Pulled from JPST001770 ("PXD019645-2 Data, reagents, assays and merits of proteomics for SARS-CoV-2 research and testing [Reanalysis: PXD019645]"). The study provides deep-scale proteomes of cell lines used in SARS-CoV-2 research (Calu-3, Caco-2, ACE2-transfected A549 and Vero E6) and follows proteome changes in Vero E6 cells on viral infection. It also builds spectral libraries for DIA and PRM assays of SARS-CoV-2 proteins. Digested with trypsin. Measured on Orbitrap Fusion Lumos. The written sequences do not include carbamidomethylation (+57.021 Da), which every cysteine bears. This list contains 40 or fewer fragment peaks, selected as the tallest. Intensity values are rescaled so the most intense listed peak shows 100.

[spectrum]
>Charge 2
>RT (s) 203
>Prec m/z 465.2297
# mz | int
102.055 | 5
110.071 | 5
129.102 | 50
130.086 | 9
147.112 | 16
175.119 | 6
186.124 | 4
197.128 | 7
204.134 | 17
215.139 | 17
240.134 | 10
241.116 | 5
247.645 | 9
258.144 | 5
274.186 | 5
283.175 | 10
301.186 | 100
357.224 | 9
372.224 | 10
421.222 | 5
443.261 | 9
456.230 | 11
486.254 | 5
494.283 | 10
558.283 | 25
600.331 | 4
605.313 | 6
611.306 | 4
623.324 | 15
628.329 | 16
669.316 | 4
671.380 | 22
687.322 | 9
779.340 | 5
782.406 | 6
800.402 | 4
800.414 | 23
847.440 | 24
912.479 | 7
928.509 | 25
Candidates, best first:
1. ELEHM(+15.99)VR (prob. 99%)
PTMs: oxidation on M5 | Chemical formula: C38H64N12O13S | Monoisotopic mass: 928.4437 Da | Precursor error: +1.3 ppm | Cleavages seen: 6 of 6 | Order not shown by the fragments: none
Identified fragments:
558.283 → y_4
215.139 → a_2
623.324 → y_5-CH4SO
494.283 → y_4-CH4SO
687.322 → y_5
357.224 → y_3-CH4SO
175.119 → y_1
110.071 → immonium H
102.055 → a_1
274.186 → y_2
421.222 → y_3
669.316 → y_5-H2O
800.402 → y_6
Likely co-fragmented peptide: KELDAAPGK/2 at m/z 464.76, with y_1 147.112, y_2 204.134, b_2 258.144, y_3 301.186, y_4 372.224, y_5 443.261, b_4 486.254, b_6 628.329, b_8 782.406, y_8 800.414